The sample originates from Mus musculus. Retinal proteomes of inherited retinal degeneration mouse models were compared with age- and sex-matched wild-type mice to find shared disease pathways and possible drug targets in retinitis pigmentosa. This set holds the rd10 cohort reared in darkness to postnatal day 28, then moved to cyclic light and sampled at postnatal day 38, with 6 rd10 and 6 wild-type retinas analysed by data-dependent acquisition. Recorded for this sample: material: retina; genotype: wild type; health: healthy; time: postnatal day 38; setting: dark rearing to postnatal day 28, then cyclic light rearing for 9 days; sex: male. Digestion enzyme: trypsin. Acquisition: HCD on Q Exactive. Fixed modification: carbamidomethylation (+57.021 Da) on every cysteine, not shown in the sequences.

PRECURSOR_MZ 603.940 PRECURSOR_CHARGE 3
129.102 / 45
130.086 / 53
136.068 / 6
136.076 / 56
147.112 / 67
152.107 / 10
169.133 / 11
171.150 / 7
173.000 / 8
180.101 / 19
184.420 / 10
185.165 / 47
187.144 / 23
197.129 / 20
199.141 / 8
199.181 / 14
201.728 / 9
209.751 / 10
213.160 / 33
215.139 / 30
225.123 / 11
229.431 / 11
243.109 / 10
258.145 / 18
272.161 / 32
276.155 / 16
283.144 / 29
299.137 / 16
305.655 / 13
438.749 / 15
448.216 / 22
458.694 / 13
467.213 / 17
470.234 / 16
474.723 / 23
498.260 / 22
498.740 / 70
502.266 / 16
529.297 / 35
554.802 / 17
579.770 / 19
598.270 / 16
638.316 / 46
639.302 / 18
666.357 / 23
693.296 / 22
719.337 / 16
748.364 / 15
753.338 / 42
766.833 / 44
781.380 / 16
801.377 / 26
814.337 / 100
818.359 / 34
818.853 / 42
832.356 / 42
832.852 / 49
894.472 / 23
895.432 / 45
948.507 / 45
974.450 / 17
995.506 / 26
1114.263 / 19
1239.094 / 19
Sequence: YYRDTDTPGRCFMK 90%
Formula: C78H116N22O24S2 | Matched intensity: 39% | Backbone bonds with an ion: 6 of 13 | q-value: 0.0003 | Organism: Mus musculus | Neutral mass: 1808.798 Da | Residues whose order the peaks leave open: Y1-D4, T5-D6, P8-C11
Explained peaks: 129.10 y1-H2O, 130.09 y1-NH3, 136.08 Imm-Y, 147.11 y1, 299.14 a2, 448.22 y7++, 498.74 y8++, 598.27 b4, 693.30 b11++, 766.83 b12++, 814.34 b6, 832.36 b13++, 832.85 b13++ iso1, 895.43 y7